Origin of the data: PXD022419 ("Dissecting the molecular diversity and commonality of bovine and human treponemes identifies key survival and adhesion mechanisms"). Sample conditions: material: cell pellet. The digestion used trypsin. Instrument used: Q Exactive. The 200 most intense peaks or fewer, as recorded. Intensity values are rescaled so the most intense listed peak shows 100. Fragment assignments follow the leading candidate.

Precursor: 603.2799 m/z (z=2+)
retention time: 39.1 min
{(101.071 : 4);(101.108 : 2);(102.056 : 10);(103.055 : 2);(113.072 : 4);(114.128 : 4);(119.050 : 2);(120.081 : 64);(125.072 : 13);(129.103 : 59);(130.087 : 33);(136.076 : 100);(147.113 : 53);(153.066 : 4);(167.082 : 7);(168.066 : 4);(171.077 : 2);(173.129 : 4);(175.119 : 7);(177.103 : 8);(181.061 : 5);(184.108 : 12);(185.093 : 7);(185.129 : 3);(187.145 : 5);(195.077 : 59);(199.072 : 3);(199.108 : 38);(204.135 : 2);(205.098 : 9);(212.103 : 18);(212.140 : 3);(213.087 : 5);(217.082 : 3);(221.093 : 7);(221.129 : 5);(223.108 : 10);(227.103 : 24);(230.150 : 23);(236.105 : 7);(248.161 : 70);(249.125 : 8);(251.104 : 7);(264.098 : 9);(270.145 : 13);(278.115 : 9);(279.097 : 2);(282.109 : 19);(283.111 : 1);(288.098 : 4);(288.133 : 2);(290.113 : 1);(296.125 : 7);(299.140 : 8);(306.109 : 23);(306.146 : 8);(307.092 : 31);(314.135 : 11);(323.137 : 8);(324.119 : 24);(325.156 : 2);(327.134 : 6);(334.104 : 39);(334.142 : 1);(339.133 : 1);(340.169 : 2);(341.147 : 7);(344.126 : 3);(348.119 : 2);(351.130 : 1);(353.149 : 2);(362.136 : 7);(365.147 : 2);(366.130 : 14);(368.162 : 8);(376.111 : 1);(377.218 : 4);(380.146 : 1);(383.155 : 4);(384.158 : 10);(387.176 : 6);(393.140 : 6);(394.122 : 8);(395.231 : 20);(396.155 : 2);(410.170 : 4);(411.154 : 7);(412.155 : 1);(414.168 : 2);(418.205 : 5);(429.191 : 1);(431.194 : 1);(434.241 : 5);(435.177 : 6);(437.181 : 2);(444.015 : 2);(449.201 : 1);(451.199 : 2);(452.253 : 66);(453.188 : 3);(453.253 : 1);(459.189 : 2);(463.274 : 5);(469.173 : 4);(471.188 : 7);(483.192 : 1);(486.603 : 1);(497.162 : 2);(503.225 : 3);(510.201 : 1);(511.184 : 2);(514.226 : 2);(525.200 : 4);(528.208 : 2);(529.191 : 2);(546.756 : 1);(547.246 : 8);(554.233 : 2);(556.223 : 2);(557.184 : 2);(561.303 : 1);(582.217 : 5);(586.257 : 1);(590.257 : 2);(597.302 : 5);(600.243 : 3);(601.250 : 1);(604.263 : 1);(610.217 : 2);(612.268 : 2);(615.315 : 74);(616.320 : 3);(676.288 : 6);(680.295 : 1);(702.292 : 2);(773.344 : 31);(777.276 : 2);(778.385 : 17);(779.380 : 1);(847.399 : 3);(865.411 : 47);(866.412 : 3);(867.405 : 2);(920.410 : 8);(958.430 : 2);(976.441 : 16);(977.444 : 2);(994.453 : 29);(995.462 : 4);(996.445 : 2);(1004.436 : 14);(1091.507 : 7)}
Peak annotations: 147.113 [y1 +K]; 248.161 [y2 +T]; 395.231 [y3 +F]; 452.253 [y4 +G]; 615.315 [y5 +Y]; 778.385 [y6 +Y]; 865.411 [y7 +S]; 994.453 [y8 +E]; 1091.507 [y9 +P]; 212.103 [b2 +NP]; 341.147 [b3 +E]; 129.103 [y1-18]; 130.087 [y1-17]; 230.150 [y2-18]; 377.218 [y3-18]; 434.241 [y4-18]; 597.302 [y5-18]; 847.399 [y7-18]; 976.441 [y8-18]; 195.077 [b2-17]; 323.137 [b3-18]; 324.119 [b3-17]; 410.170 [b4-18]; 411.154 [b4-17]; 184.108 [a2]; 177.103 [int. GF-28]; 199.072 [int. ES-18]; 199.108 [int. PE-28]; 205.098 [int. GF]; 217.082 [int. ES]; 221.093 [int. YG]; 221.129 [int. FT-28]; 223.108 [int. SY-28]; 227.103 [int. PE]; 249.125 [int. FT]; 251.104 [int. SY]; 288.133 [int. GFT-18]; 296.125 [int. PES-18]; 299.140 [int. YY-28]; 306.146 [int. GFT]; 314.135 [int. PES]; 327.134 [int. YY]; 362.136 [int. ESY-18]; 368.162 [int. YGF]; 380.146 [int. ESY]; 384.158 [int. YYG]; 396.155 [int. SYY-18]; 414.168 [int. SYY]; 471.188 [int. SYYG]; 101.108 [immonium K]; 102.056 [immonium E]; 120.081 [immonium F]; 136.076 [immonium Y]; 412.155 [b4-17+i]; 453.253 [y4+i]; 616.320 [y5+i]; 866.412 [y7+i]; 977.444 [y8-18+i]; 995.462 [y8+i]
Proposed peptide: NPESYYGFTK
Chance of being right: 99%
Modified residues: none
Chemical formula: C56H76N12O18
Mass error: +4.3 ppm
Share of listed intensity explained: 70%
Cleavages seen: 9 of 9
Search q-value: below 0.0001
Residues whose order the peaks leave open: none